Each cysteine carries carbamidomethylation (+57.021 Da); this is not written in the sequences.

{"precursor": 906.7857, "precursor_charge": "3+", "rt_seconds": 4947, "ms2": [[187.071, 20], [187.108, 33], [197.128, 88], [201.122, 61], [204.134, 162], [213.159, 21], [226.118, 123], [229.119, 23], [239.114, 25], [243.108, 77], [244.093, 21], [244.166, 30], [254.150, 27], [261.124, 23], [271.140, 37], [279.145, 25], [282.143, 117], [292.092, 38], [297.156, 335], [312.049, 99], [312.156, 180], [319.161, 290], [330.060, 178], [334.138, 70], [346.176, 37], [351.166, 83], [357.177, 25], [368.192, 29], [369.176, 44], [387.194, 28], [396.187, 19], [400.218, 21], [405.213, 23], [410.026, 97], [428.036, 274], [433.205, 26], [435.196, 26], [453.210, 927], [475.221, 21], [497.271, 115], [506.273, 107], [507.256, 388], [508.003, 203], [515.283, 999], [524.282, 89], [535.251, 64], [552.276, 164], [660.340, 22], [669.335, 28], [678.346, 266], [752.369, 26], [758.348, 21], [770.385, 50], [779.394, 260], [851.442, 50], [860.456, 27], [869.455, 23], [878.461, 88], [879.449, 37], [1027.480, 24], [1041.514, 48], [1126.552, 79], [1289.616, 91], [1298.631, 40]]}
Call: [Gln->pyro-Glu]-QVANGVVDAFVHTVEQYVTYPVDGK
Reliability: 0.99
Modifications: cyclisation to pyroglutamate on the N-terminus
Bonds covered: 11 of 24
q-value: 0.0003
Precursor neutral mass: 2717.335 Da
Assignments: [(204.134, "y(2)+"), (319.161, "y(3)+"), (515.283, "y(5)+"), (678.346, "y(6)+"), (779.394, "y(7)+"), (878.461, "y(8)+"), (1298.631, "y(11)+"), (282.143, "b(3)+"), (396.187, "b(4)+"), (453.210, "b(5)+"), (552.276, "b(6)+"), (187.108, "y(2)-NH3+"), (400.218, "y(4)-H2O+"), (497.271, "y(5)-H2O+"), (660.340, "y(6)-H2O+"), (860.456, "y(8)-H2O+"), (435.196, "b(5)-H2O+"), (535.251, "b(6)-NH3+"), (254.150, "a(3)+"), (368.192, "a(4)+"), (524.282, "a(6)+"), (187.071, "DA internal"), (197.128, "PV internal"), (201.122, "TV internal"), (229.119, "VE internal"), (239.114, "HT internal"), (243.108, "ANG internal"), (261.124, "YP internal"), (271.140, "NGV internal"), (312.156, "PVD internal"), (334.138, "DAF internal"), (357.177, "VEQ internal"), (369.176, "PVDG internal"), (433.205, "VDAF internal"), (475.221, "YPVD internal")]

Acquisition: Proteolytic enzyme: trypsin.